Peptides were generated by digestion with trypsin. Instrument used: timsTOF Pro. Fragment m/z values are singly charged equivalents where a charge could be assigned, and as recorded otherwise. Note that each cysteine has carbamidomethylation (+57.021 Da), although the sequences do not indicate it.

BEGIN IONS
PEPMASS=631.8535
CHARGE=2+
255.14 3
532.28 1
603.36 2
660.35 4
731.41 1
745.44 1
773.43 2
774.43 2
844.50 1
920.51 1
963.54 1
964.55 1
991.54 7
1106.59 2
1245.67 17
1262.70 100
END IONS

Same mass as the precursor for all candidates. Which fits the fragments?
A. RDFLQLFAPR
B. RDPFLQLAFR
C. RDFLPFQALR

A: RDFLQLFAPR.

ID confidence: confident
Assigned peaks:
255.14  y2-NH3
532.28  b4
603.36  y5
660.35  b5
731.41  y6
745.44  a6
773.43  b6
844.50  y7
920.51  b7
963.54  a8
991.54  b8
1106.59  y9
1262.70  precursor